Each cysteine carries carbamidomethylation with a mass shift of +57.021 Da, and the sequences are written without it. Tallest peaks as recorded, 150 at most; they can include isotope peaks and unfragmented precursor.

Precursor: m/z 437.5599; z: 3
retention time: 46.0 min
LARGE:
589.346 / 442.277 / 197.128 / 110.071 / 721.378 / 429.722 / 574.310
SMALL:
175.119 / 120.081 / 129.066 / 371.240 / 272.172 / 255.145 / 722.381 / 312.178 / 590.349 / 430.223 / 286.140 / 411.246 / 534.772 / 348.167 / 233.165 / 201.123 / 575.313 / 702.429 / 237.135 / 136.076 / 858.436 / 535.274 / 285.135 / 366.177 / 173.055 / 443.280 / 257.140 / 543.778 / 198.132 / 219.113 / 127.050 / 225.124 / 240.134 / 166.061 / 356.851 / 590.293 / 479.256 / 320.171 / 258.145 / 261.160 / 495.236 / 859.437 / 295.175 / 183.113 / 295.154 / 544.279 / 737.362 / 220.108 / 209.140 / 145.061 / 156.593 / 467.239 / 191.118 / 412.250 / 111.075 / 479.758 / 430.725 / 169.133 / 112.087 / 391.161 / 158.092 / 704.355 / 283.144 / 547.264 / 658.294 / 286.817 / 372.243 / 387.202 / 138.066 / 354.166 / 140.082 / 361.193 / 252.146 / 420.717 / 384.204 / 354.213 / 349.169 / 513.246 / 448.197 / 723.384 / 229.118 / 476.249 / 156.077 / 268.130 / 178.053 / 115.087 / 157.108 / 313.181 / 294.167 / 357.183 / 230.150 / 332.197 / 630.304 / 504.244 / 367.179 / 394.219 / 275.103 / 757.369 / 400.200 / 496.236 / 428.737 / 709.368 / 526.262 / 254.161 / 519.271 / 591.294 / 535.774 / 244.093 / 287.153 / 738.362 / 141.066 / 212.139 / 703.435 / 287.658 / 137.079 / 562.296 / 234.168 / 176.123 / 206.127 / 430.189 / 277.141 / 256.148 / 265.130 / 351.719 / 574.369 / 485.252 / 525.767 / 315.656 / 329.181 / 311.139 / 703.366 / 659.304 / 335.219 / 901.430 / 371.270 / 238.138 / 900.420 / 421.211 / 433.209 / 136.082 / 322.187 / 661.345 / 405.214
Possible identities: {"[Gln->pyro-Glu]-QIEVHFYVHR": "high, 99%"}
Monoisotopic mass: 1309.6568 Da; Precursor mass error: +0.8 ppm; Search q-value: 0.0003; Residues the ladder does not order: Q1-I2
Fragment assignments: 175.12 -> y1; 312.18 -> y2; 156.59 -> y2^2+; 411.25 -> y3; 206.13 -> y3^2+; 574.31 -> y4; 287.66 -> y4^2+; 721.38 -> y5; 361.19 -> y5^2+; 858.44 -> y6; 429.72 -> y6^2+; 479.26 -> y7^2+; 543.78 -> y8^2+; 225.12 -> b2; 354.17 -> b3; 590.29 -> b5; 737.36 -> b6; 900.42 -> b7; 157.11 -> y1-18; 158.09 -> y1-17; 294.17 -> y2-18; 295.15 -> y2-17; 394.22 -> y3-17; 704.36 -> y5-17; 421.21 -> y6-17^2+; 534.77 -> y8-18^2+; 197.13 -> a2; 562.30 -> a5; 709.37 -> a6; 201.12 -> int. EV-28; 209.14 -> int. VH-28; 229.12 -> int. EV; 237.14 -> int. VH; 257.14 -> int. HF-28; 283.14 -> int. FY-28; 285.14 -> int. HF; 311.14 -> int. FY; 348.17 -> int. EVH-18; 366.18 -> int. EVH; 384.20 -> int. VHF; 400.20 -> int. YVH; 448.20 -> int. HFY; 513.25 -> int. EVHF; 547.26 -> int. VHFY; 110.07 -> imm. H; 112.09 -> imm. R-17; 120.08 -> imm. F; 136.08 -> imm. Y; 111.08 -> imm. H iso1; 137.08 -> imm. Y iso1; 176.12 -> y1 iso1; 198.13 -> a2 iso1; 238.14 -> int. VH iso1; 313.18 -> y2 iso1; 349.17 -> int. EVH-18 iso1; 367.18 -> int. EVH iso1; 412.25 -> y3 iso1; 430.22 -> y6^2+ iso1; 430.73 -> y6^2+ iso2; 479.76 -> y7^2+ iso1; 535.27 -> y8-18^2+ iso1; 535.77 -> y8-18^2+ iso2; 544.28 -> y8^2+ iso1; 575.31 -> y4 iso1; 591.29 -> b5 iso1; 722.38 -> y5 iso1; 723.38 -> y5 iso2; 738.36 -> b6 iso1; 859.44 -> y6 iso1; 901.43 -> b7 iso1
Apparently also in the isolation window: GDIFAVPR, 2+, precursor 437.74. Ions: 173.06 -> b2; 272.17 -> y2; 286.14 -> b3; 371.24 -> y3; 433.21 -> b4; 442.28 -> y4; 504.24 -> b5; 589.35 -> y5; 702.43 -> y6

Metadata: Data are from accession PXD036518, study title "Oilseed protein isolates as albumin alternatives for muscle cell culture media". Sample conditions: organism: Brassica napus; material: rapeseed protein isolate; extract: alkaline extraction, acid precipitation, soluble at pH 7.2, ultrafiltration 3 kDa. The protease used was trypsin. Fragmentation was carried out by HCD, with Orbitrap Exploris 480 as the instrument.